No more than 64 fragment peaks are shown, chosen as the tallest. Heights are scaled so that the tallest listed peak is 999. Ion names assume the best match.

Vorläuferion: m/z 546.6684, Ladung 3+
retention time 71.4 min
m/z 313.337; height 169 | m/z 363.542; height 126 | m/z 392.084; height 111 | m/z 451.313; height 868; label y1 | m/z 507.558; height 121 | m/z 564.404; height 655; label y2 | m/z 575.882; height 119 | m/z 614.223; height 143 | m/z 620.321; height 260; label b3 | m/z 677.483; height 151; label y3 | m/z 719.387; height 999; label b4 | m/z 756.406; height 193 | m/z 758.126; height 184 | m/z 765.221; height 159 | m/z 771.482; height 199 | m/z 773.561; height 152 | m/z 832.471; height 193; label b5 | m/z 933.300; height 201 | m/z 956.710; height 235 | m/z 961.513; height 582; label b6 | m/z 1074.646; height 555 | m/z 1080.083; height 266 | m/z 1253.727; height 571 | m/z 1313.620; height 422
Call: (tmtpro)-ADEVLEILK(tmtpro)
How sure: 99%
Modifications: a TMTpro tag on the N-terminus and a TMTpro tag on K9
Elemental formula: C62[13C]14H130N12[15N]4O22
Precursor mass error: -3.8 ppm
Cleavages seen: 6 of 8
Protein match: U5 small nuclear ribonucleoprotein 200 kDa helicase (SNRNP200, O75643)
Protein positions: 286-294
Species: Homo sapiens
Observed mass: 1636.983 Da

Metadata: The sample material stems from Homo sapiens. Conditions of this sample: run type: fraction series; extract: whole proteome (no phospho-enrichment); tmt channels: vehicle (DMSO) or ALK inhibitor (AL1), monoculture or coculture with fibroblasts, 4 replicates each; fraction: 14. Digestion: trypsin. MS instrument: Q Exactive.